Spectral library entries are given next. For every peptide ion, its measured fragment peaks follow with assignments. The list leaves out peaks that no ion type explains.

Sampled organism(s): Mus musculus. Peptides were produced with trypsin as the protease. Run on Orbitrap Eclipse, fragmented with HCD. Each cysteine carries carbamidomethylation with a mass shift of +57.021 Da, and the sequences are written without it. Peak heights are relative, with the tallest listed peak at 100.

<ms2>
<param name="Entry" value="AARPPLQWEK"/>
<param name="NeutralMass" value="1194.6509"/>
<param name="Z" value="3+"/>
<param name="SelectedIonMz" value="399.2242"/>
<MZ>86.096 101.071 102.055 115.087 129.102 130.086 143.081 147.113 150.095 159.092 198.621 228.144 247.148 258.145 276.156 299.183 396.236 426.178 444.189 462.236 527.293 562.813 572.282 573.268 578.378 590.292 606.371 897.475</MZ>
<RelativeIntensity>55 20 16 33 98 41 17 68 21 31 30 13 31 41 22 100 93 13 11 35 14 27 31 50 34 18 35 12</RelativeIntensity>
<ann>"L/I immonium" "Q immonium" "E immonium" "a2" "y1-H2O" "y1-NH3" "b2" "y1" "b3++" "W immonium" "b4++" "internal AR" "b5++" "y2-H2O" "y2" "b3" "b4" "internal QWE-H2O" "internal QWE" "y3" "y8++" "y9++" "y4-H2O" "y4-NH3" "a6" "y4" "b6" "y7"</ann>
</ms2>
Chance of being right: 0.99

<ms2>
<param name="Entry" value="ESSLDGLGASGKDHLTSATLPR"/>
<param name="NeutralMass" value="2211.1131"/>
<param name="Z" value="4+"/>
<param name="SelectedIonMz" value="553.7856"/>
<MZ>175.118 199.071 272.171 286.140 486.304 557.336 599.313 644.372 648.351 648.857 691.871 745.419 746.897 755.901 832.446 858.505</MZ>
<RelativeIntensity>33 28 27 25 29 19 19 59 22 34 37 87 17 100 17 21</RelativeIntensity>
<ann>"y1" "b2-H2O" "y2" "internal LDG" "y4" "y5" "y18+++" "y6" "y12++" "y12++ isotope" "y13++" "y7" "y15-H2O++" "y15++" "y17-NH3++" "y8"</ann>
</ms2>
Chance of being right: 0.99

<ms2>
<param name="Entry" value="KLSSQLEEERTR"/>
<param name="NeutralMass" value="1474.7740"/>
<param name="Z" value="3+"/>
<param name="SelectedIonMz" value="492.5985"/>
<MZ>101.070 102.054 175.118 216.097 276.168 281.157 329.181 345.680 432.268 486.589 486.922 522.256 530.767 574.286 608.800 617.805 665.341 673.333 674.347 802.373</MZ>
<RelativeIntensity>5 4 17 4 4 5 4 4 4 4 16 4 5 12 7 100 8 4 73 4</RelativeIntensity>
<ann>"Q immonium" "E immonium" "y1" "internal SQ" "y2" "y4++" "internal SQL" "y5++" "y3" "precursor-H2O+++" "precursor-NH3+++" "y8-NH3++" "y8++" "y9++" "y10-H2O++" "y10++" "y11-H2O++" "y5-NH3" "y11++" "y6-NH3"</ann>
</ms2>
Chance of being right: 0.99

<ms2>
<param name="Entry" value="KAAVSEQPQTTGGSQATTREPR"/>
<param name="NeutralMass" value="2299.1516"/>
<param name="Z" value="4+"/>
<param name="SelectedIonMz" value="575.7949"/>
<MZ>175.119 198.124 217.082 226.119 271.176 272.172 284.658 309.156 327.167 342.250 345.141 370.245 439.267 457.278 523.271 529.601 551.784 562.289 562.782 568.307 580.294 586.318 621.814 622.309 630.818 672.337 681.342 696.366 697.353 714.377 736.365 736.860 742.378 745.371 784.892 793.897 813.420 939.483</MZ>
<RelativeIntensity>2 3 3 17 2 37 2 2 3 3 5 13 3 4 3 20 11 2 3 2 51 14 2 2 54 6 100 5 6 40 8 19 3 22 17 46 3 3</RelativeIntensity>
<ann>"y1" "internal QP-CO" "internal SE" "internal QP" "b3" "y2" "b6-H2O++" "internal PQT-H2O" "internal PQT" "a4" "internal SEQ" "b4" "b5-H2O" "b5" "y9++" "y15+++" "y10++" "b11-H2O++" "b11-NH3++" "b6-H2O" "y11++" "b6" "y12-H2O++" "y12-NH3++" "y12++" "y13-H2O++" "y13++" "b7-H2O" "b7-NH3" "b7" "y14-H2O++" "y14-NH3++" "y6-NH3" "y14++" "y15-H2O++" "y15++" "y7-NH3" "b9"</ann>
</ms2>
Chance of being right: 0.99